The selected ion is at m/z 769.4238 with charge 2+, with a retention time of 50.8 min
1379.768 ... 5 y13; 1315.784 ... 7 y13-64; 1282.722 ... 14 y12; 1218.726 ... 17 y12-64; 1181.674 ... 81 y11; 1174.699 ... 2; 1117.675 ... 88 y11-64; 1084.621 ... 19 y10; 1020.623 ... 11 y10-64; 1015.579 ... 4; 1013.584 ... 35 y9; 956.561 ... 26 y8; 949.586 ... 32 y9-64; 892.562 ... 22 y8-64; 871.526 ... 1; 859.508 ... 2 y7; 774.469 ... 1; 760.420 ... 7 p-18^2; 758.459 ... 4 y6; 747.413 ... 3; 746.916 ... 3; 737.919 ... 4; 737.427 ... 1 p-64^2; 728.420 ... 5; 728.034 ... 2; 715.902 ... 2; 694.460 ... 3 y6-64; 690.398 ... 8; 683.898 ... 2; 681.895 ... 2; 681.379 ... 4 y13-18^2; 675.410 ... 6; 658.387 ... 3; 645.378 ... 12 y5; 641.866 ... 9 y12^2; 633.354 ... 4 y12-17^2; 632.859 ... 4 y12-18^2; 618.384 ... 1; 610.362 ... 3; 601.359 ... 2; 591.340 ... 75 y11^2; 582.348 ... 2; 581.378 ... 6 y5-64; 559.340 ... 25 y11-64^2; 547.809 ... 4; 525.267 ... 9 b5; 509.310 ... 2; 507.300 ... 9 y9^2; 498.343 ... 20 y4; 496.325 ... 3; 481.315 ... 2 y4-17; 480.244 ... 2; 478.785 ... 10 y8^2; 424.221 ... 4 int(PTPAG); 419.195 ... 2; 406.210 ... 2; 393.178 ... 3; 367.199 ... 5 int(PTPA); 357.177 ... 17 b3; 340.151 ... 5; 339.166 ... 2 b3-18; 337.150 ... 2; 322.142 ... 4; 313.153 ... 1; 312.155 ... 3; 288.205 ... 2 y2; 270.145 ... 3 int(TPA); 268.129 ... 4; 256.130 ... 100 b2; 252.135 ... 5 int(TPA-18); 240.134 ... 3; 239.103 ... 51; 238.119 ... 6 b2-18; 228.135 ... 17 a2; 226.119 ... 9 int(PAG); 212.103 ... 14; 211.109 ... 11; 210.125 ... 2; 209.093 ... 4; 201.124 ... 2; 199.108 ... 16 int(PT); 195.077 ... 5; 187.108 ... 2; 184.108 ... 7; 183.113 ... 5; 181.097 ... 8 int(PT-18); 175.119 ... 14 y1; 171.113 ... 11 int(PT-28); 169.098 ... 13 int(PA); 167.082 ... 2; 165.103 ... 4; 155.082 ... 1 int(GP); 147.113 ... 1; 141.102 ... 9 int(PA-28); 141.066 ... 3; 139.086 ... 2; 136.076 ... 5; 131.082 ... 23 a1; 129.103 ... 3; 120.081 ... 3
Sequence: [Carbamidomethyl]-TPTPAGPTIM[Oxidation]PLIR
Estimated confidence: 80%
Neutral mass: 1536.833 Da

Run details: Sample from Homo sapiens. Sample details: strain: THP-1; material: nuclear lysate; treatment: anti-QKI5 immunoprecipitation. Protease for the digest: trypsin. The spectra come from Q Exactive, and fragmentation was by HCD.